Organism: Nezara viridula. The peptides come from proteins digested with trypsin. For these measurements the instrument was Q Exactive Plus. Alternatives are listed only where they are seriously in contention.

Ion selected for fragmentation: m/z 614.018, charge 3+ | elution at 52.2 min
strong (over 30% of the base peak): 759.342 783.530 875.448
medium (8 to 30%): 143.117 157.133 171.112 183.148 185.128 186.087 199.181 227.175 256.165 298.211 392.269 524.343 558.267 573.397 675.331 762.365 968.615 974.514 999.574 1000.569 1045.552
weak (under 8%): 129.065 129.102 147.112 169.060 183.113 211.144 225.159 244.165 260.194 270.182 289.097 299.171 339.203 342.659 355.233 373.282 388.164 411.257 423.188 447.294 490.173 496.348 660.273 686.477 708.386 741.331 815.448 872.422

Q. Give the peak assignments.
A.
| m/z | ion |
|---|---|
| 129.065 | int(GA) |
| 129.102 | y1-H2O+ |
| 143.117 | a2+ |
| 147.112 | y1+ |
| 171.112 | b2+ |
| 183.148 | int(PL-CO) |
| 186.087 | int(GQ) |
| 199.181 | int(LL-CO) |
| 211.144 | int(PL) |
| 227.175 | int(LL) |
| 260.194 | y2+ |
| 270.182 | b3+ |
| 289.097 | int(C[Carbamidomethyl]GA) |
| 299.171 | int(IGQ) |
| 339.203 | int(QPL) |
| 373.282 | y3+ |
| 388.164 | int(AVC[Carbamidomethyl]G) |
| 392.269 | y7++ |
| 411.257 | int(PLSL) |
| 447.294 | y8-H2O++ |
| 524.343 | int(PLSLL) |
| 558.267 | b6+ |
| 573.397 | y5+ |
| 686.477 | y6+ |
| 741.331 | b9-H2O+ |
| 759.342 | b9+ |
| 783.530 | y7+ |
| 872.422 | b10+ |
| 968.615 | y9+ |

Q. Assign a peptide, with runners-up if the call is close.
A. VAVC[Carbamidomethyl]GASGGIGQPLSLLLK
Conf.: 0.99
Other possibilities: none found

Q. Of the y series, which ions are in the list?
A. y1, y2, y3, y5, y6, y7 and y9.

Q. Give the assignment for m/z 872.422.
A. m/z 872.422: b10+, the first 10 residues (VAVCGASGGI), charge 1+.

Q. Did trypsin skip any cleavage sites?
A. No missed cleavages.

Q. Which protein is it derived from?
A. Malate dehydrogenase (NEZAVI_LOCUS3844, A0A9P0EDK8), residues 26 to 44.